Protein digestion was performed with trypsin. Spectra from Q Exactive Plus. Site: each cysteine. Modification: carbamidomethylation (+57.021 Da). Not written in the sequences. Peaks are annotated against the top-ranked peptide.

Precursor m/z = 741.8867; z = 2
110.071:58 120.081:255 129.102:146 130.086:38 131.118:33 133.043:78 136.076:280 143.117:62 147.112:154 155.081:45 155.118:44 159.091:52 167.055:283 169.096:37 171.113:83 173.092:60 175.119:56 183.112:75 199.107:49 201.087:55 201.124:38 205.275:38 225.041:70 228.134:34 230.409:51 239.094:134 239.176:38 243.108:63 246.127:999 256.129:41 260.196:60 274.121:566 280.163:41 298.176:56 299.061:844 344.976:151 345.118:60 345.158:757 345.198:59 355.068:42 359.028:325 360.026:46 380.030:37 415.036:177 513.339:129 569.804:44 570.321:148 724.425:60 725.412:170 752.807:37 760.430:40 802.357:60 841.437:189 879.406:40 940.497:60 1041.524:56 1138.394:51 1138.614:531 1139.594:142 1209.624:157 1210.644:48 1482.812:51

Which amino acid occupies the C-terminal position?
Lysine [K].

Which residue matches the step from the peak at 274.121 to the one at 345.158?
A gap of 71.037 fits alanine (A), residue mass 71.037.

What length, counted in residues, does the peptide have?
Peptide length = 13 residues.

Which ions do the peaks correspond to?
120.081 imm F, 129.102 y1-H2O+, 130.086 y1-NH3+, 133.043 a1+, 136.076 imm Y, 147.112 y1+, 169.096 int AP, 171.113 int PT-CO, 183.112 int TV-H2O, 199.107 int PT, 201.124 int TV, 246.127 a2+, 260.196 y2+, 274.121 b2+, 280.163 int PTV-H2O, 298.176 int PTV, 345.158 b3+, 569.804 y10++, 570.321 y4+, 841.437 y7+, 940.497 y8+, 1138.614 y10+

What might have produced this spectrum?
#1 CLAPTVVGDFYLK 0.99

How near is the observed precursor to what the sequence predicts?
The m/z calculates to 741.8867, so the error is 0.0 ppm.